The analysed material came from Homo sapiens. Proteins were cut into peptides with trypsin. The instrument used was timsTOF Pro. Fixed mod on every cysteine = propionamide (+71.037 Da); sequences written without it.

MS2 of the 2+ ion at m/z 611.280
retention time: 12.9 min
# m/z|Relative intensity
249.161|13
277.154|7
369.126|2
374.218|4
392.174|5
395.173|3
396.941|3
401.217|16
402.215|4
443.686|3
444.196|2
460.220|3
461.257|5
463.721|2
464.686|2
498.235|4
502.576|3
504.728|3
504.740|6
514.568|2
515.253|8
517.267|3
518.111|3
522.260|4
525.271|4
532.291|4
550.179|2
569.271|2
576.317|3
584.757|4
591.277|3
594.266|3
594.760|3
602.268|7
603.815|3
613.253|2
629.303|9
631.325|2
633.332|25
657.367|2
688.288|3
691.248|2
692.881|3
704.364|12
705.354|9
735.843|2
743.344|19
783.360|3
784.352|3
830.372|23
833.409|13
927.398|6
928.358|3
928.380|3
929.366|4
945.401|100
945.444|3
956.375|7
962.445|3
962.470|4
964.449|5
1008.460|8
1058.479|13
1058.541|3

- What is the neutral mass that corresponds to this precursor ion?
  1220.545 Da, found by subtracting 1.00728 from the m/z and multiplying the difference by 2.

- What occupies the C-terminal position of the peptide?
  The residue is arginine (R).

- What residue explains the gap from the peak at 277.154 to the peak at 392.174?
  The interval measures 115.020 and matches aspartate (D), residue mass 115.027.

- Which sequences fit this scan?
  - YIDSNNNPER (very high, 99%)

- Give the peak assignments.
  a2+ = 249.161; b2+ = 277.154; b3+ = 392.174; y3+ = 401.217; y8-NH3++ = 464.686; y4-NH3+ = 498.235; y4+ = 515.253; precursor-H2O++ = 602.268; y5+ = 629.303; y6+ = 743.344; y7+ = 830.372; y8-H2O+ = 927.398; y8-NH3+ = 928.380; y8+ = 945.401; y9+ = 1058.479